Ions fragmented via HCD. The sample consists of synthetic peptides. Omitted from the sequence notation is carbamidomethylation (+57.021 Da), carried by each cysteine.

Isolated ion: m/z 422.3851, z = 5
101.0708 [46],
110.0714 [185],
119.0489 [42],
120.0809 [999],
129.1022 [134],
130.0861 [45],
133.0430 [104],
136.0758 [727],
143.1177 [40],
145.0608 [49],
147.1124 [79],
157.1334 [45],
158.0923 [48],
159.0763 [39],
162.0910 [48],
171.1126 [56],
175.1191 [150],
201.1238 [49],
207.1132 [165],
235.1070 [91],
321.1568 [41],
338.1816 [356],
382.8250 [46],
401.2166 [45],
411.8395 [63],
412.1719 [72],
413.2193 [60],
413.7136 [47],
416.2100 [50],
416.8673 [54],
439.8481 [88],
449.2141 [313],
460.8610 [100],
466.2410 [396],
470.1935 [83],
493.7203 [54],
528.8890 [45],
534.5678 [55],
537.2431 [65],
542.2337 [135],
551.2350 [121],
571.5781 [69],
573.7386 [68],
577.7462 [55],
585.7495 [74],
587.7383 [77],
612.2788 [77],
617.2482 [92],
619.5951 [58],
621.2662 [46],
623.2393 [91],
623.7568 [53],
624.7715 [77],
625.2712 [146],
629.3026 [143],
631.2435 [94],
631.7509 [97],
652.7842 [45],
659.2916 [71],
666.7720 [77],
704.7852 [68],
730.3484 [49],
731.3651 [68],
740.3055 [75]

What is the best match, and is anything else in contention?
FSGSQHCGHIHCAYQYR (near certain, 99%)

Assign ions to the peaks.
  101.0708 Imm-Q
  110.0714 Imm-H
  120.0809 Imm-F
  133.0430 Imm-C(cam)
  136.0758 Imm-Y
  145.0608 internal SG
  158.0923 y1-NH3
  175.1191 y1
  207.1132 a2
  235.1070 b2
  321.1568 y2-NH3
  338.1816 y2
  449.2141 y3-NH3
  466.2410 y3
  470.1935 b12^3
  534.5678 y12^3
  612.2788 y4-NH3
  624.7715 b11^2
  625.2712 y15^3
  629.3026 y4
  704.7852 b12^2
  740.3055 b13^2

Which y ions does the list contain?
y1, y2, y3, y4, y12 and y15.

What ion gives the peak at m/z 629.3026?
m/z 629.3026 is assigned as y4, that is, the last 4 residues (YQYR), charge 1+.

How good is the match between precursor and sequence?
A theoretical m/z of 422.3853 puts the error at -0.5 ppm.

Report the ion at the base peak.
Peak at m/z 120.0809, assigned Imm-F: the immonium ion of phenylalanine.